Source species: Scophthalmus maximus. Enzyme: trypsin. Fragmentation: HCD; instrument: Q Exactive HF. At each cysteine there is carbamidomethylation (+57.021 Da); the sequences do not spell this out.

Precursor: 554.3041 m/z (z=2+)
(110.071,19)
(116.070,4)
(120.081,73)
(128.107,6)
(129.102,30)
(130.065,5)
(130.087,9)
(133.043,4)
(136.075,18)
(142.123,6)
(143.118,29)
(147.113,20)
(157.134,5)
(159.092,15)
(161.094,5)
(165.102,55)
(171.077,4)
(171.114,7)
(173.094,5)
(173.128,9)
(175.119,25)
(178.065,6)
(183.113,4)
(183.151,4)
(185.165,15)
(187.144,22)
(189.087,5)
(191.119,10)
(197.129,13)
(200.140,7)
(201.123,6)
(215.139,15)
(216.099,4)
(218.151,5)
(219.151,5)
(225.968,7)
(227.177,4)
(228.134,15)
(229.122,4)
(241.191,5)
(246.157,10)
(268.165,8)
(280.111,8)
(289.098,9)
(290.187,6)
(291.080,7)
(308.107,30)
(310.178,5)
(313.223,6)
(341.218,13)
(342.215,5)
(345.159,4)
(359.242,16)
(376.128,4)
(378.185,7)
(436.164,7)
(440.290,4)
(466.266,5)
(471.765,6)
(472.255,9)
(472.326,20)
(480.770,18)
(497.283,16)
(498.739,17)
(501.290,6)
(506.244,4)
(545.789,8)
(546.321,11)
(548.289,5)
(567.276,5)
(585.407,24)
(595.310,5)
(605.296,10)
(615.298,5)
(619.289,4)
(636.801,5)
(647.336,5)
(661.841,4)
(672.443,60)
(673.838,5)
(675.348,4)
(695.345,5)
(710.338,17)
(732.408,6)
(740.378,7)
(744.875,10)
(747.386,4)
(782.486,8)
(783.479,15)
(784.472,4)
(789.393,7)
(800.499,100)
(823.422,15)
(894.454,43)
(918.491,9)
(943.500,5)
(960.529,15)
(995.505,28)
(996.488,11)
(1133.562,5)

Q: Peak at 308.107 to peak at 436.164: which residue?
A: The gap comes to 128.057. The residue that fits is glutamine (Q), residue mass 128.059.

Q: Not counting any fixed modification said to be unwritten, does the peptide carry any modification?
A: No, nothing to report.

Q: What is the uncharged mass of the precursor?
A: Neutral mass: 1106.594 Da; formula: (m/z − 1.00728) × 2.

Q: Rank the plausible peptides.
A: FCQSLILAR
Reliability: 99%

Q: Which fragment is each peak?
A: 120.081 imm(F), 133.043 imm(C(cam)), 175.119 y1, 246.157 y2, 280.111 a2, 308.107 b2, 342.215 y3-NH3, 359.242 y3, 376.128 internal CQS, 436.164 b3, 471.765 y8-H2O^2, 472.255 y8-NH3^2, 472.326 y4, 480.770 y8^2, 545.789 precursor-NH3^2, 585.407 y5, 672.443 y6, 782.486 y7-H2O, 783.479 y7-NH3, 800.499 y7, 943.500 y8-NH3, 960.529 y8
Probably co-isolated: ITALDEFATK, 2+, precursor 554.80. Ions: 147.113 y1, 215.139 b2, 466.266 y4, 595.310 y5, 710.338 y6, 823.422 y7, 894.454 y8, 995.505 y9